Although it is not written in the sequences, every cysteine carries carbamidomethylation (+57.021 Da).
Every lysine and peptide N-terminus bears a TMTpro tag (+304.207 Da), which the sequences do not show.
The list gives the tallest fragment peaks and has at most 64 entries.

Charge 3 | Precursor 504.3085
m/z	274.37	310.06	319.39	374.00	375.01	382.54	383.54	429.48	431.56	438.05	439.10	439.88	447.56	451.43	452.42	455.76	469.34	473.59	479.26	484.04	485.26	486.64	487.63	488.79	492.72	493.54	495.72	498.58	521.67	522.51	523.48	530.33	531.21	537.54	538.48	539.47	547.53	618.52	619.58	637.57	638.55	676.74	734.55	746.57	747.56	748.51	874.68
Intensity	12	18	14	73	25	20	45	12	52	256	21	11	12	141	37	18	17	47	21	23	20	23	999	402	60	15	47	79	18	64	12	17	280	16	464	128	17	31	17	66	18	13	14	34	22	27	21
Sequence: ELAQQVSK
Probability: 0.99
Other possibilities: nothing close
Monoisotopic mass: 1509.9012 Da
Mass error: +1.6 ppm
Matched intensity: 65%
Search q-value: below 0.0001
Source protein: ATP-dependent RNA helicase DDX51 (DDX51, Q8N8A6)
Protein positions: 292-299
Species: Homo sapiens
Precursor neutral mass: 1509.904 Da
Order not shown by the fragments: E1-A3
Identified fragments: 487.63 (b6++); 538.48 (y2+); 531.21 (b7++); 438.05 (b5++); 451.43 (y1+); 374.00 (b4++); 637.57 (y3+); 383.54 (y4++); 452.42 (y1+ 13C); 746.57 (b4+); 618.52 (b3+); 874.68 (b5+); 638.55 (y3+ 13C)

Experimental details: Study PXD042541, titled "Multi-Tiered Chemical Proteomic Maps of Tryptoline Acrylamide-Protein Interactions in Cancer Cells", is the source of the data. In terms of species, the sample is from Homo sapiens. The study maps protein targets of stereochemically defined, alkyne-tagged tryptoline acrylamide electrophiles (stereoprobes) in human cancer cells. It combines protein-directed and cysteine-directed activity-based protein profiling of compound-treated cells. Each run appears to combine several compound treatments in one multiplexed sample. Enzymatic digestion was performed using trypsin. Which fragmentation method? CID. MS2 resolution: low (0.5 m/z tolerance).